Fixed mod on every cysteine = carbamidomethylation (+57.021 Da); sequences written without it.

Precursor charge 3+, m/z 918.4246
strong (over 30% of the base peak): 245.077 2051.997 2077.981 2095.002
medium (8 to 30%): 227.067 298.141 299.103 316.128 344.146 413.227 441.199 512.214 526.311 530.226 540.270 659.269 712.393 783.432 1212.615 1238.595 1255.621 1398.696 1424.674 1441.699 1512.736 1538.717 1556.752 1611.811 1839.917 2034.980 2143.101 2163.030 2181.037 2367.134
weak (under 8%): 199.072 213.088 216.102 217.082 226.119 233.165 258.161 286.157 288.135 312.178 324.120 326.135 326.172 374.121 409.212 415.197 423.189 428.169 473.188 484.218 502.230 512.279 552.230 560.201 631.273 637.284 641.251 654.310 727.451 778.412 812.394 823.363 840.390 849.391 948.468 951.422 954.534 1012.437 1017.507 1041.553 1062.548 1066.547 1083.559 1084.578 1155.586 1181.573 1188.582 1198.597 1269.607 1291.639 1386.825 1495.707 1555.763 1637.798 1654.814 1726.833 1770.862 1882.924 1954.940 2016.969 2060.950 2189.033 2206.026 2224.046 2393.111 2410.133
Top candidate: unassigned
Precursor neutral mass: 2752.252 Da

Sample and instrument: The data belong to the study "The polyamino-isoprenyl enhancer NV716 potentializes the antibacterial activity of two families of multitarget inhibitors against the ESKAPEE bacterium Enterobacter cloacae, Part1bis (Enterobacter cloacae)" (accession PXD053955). The sample analysed here came from Enterobacter cloacae. The sample: strain: ATCC 23355; material: cell lysate; extract: streptavidin enrichment of click-labelled proteins. Proteins were cut into peptides with trypsin. What were the spectra measured on? Q Exactive Plus. Peaks come from MaxQuant's processed lists, in which most multiply charged fragments are given as 1+.